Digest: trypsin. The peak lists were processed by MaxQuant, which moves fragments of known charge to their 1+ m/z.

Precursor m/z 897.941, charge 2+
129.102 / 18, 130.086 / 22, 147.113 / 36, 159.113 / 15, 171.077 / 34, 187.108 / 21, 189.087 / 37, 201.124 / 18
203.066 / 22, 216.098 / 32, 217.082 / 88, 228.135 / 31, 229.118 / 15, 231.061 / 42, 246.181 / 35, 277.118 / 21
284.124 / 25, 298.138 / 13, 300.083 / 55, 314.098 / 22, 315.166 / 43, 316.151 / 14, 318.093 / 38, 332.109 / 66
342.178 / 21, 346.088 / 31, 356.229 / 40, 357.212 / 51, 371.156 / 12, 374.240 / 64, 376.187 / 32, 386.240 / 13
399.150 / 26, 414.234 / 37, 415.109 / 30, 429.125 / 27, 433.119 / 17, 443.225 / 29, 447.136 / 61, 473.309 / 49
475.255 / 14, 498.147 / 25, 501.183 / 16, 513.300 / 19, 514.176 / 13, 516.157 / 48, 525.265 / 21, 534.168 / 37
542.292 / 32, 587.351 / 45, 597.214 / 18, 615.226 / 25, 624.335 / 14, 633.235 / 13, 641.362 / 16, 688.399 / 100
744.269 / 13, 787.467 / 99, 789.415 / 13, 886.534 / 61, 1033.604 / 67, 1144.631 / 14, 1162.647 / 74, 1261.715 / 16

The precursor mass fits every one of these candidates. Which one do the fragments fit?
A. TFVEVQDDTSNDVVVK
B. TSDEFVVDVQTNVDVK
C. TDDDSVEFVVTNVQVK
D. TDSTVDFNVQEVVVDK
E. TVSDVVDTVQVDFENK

Which one? C, TDDDSVEFVVTNVQVK. Per candidate, the matched b and y ions number 2 for A, 3 for B, 16 for C, 3 for D and 2 for E.

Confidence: 0.99
Annotation: y1 = 147.11, y2 = 246.18, y3 = 374.24, y4 = 473.31, y5 = 587.35, y6 = 688.40, y7 = 787.47, y8 = 886.53, y9 = 1033.60, y10 = 1162.65, y11 = 1261.72, b2 = 217.08, b3 = 332.11, b4 = 447.14, b5 = 534.17, b6 = 633.24, y1-H2O = 129.10, y1-NH3 = 130.09, y3-H2O = 356.23, y3-NH3 = 357.21, y10-H2O = 1144.63, b3-H2O = 314.10, b4-H2O = 429.13, b5-H2O = 516.16, b6-H2O = 615.23, b7-H2O = 744.27, a2 = 189.09, internal SV-CO = 159.11, internal SV = 187.11, internal VT = 201.12, internal DS = 203.07, internal TN = 216.10, internal VQ = 228.14, internal VE = 229.12, internal DD = 231.06, internal EF = 277.12, internal SVE-H2O = 298.14, internal DDS-H2O = 300.08, internal VTN = 315.17, internal SVE = 316.15, internal DDS = 318.09, internal NVQ = 342.18, internal DDD = 346.09, internal VEF = 376.19, internal VVTN = 414.23, internal DDDS = 433.12, internal TNVQ = 443.23, internal VEFV = 475.26